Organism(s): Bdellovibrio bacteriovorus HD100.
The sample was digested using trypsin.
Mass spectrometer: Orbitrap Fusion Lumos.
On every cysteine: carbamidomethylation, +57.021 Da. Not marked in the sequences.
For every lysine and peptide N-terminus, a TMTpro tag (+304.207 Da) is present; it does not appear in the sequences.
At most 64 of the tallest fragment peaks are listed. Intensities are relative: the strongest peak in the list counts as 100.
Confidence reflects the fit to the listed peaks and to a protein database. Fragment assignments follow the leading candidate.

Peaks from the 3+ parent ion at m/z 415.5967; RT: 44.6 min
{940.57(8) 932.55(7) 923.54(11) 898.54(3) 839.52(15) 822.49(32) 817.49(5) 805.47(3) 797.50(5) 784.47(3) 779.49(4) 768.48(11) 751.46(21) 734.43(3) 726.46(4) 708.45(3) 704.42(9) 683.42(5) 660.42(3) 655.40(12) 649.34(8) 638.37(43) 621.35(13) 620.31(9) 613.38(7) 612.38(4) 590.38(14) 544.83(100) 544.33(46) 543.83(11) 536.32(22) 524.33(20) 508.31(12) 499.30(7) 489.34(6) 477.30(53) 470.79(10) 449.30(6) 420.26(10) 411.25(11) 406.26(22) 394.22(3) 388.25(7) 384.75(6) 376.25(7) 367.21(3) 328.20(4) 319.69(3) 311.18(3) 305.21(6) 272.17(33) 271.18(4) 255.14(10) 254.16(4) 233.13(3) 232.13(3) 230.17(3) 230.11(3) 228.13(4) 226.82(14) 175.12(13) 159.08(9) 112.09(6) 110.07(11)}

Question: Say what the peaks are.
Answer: {"imm(R-NH3)": 112.09, "y1": 175.12, "internal-LN": 228.13, "y2-H2O": 254.16, "y2-NH3": 255.14, "y4(2+)": 271.18, "y2": 272.17, "cleaved tag": 305.21, "y5-NH3(2+)": 319.69, "y5(2+)": 328.20, "y6(2+)": 384.75, "b1": 406.26, "y3-NH3": 411.25, "y7(2+)": 420.26, "a2": 449.30, "b2": 477.30, "y4-NH3": 524.33, "b3": 590.38, "y5-NH3": 638.37, "y5": 655.40, "b4": 704.42, "y6-NH3": 751.46, "y6": 768.48, "y7-NH3": 822.49, "y7": 839.52}

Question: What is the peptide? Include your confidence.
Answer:
  TALNLRPR 0.99

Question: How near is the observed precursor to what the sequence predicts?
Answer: The calculated m/z comes out at 415.5968, for an error of -0.2 ppm.

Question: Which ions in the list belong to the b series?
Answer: b1, b2, b3 and b4.